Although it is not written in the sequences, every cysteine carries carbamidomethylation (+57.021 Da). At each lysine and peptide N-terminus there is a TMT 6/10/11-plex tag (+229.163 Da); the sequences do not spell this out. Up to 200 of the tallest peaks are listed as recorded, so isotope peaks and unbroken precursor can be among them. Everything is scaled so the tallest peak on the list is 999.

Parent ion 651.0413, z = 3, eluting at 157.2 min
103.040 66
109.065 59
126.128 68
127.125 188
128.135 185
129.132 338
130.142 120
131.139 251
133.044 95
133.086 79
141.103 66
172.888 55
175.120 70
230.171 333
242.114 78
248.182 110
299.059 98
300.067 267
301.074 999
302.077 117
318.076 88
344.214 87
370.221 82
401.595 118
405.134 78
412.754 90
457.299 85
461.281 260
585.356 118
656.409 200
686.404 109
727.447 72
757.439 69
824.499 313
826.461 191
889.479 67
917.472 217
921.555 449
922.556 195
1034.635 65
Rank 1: NIQTACLPPAGTILPR
Confidence in the match: secure, 99%
Mods: only the fixed ones; Molecular formula: C83[13C]4H148N23[15N]O24S; Calculated monoisotopic mass: 1950.0924 Da; Error: +5.0 ppm; Matched intensity: 61%; From protein: Chymotrypsin-like elastase family member 2A (Cela2a, P05208); Taxon: Mus musculus
Identified fragments:
- y1, 175.12
- y6, 656.41
- y7, 727.45
- y8, 824.50
- y8 2+, 412.75
- y9, 921.56
- y9 2+, 461.28
- y10, 1034.64
- b1, 344.21
- b2, 457.30
- b3, 585.36
- b4, 686.40
- b5, 757.44
- b6, 917.47
- a6, 889.48
- imm. C(cam), 133.04
- tag ion, 230.17
- tag reporter, 126.13
- tag reporter, 127.13
- tag reporter, 128.14
- tag reporter, 129.13
- tag reporter, 130.14
- tag reporter, 131.14
- y9 iso1, 922.56

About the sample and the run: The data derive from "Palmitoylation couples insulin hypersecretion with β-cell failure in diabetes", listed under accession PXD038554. This one is from Mus musculus. Islet lysates blocked with MMTS, palmitoylated proteins captured on thiopropyl-sepharose with hydroxylamine cleavage (acyl-RAC), trypsin digested, TMT10plex labelled, nano-LC-MS/MS on Q Exactive HF. Experimental condition: material: pancreatic islets; extract: acyl-RAC palmitoylated protein enrichment. The proteins underwent trypsin digestion. Instrument for these spectra: Q Exactive HF.